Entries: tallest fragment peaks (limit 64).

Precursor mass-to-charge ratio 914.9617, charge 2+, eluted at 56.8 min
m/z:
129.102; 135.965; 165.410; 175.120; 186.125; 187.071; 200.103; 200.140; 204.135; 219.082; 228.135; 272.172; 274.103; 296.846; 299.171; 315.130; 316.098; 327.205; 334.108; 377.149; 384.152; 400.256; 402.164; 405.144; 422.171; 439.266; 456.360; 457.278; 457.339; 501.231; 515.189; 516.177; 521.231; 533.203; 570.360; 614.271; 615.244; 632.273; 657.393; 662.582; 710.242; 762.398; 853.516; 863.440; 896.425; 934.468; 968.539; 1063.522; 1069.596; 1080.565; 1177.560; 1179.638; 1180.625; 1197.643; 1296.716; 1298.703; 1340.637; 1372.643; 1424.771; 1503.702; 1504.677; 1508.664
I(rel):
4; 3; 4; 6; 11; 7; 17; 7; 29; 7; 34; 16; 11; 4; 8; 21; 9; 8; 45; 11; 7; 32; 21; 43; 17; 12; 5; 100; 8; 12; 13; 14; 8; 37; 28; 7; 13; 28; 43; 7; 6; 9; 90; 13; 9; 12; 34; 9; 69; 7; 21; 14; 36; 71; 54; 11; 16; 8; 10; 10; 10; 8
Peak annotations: 204.135 (y2 +GK); 400.256 (y4 +PV); 457.278 (y5 +G); 570.360 (y6 +I); 657.393 (y7 +S); 853.516 (y9 +PV); 968.539 (y10 +D); 1069.596 (y11 +T); 1197.643 (y12 +Q); 1296.716 (y13 +V); 1424.771 (y14 +Q); 219.082 (b2 +MS); 334.108 (b3 +D); 405.144 (b4 +A); 533.203 (b5 +Q); 632.273 (b6 +V); 1372.643 (b13); 129.102 (y1-H2O); 186.125 (y2-H2O); 1179.638 (y12-H2O); 1180.625 (y12-NH3); 316.098 (b3-H2O); 515.189 (b5-H2O); 516.177 (b5-NH3); 615.244 (b6-NH3); 377.149 (a4); 187.071 (DA internal); 200.103 (AQ internal); 274.103 (SDA internal); 299.171 (AQV internal); 315.130 (DAQ internal); 402.164 (SDAQ internal)
Interpretation: MSDAQVQTDPVSIGPVGK, probability 99%
Error: +2.8 ppm
Matched intensity: 75%
Bonds covered: 13 of 17
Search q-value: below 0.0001
Species: Mus musculus
Residues whose order the peaks leave open: M1-S2, P10-V11, P15-V16, G17-K18
Further peaks fit a co-eluting peptide: INVYYNEATGGNYVPR [z=2] - 175.120 (y1); 228.135 (b2); 272.172 (y2); 327.205 (b3); 863.440 (y8); 1063.522 (y10); 1177.560 (y11)

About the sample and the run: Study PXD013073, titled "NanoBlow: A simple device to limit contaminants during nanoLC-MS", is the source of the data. The biological material was derived from Mus musculus. The study tests a simple gas-curtain device (NanoBlow) that keeps contaminant ions out of the mass spectrometer inlet during nanoLC-MS. A mouse brain tryptic digest was injected repeatedly at two peptide loads to follow contaminant build-up and peptide identifications over many injections. Experimental condition: material: brain tryptic digest; dose: 100 ng peptide injected. Digestion enzyme: trypsin. Fragment spectra were generated by HCD and measured on Q Exactive.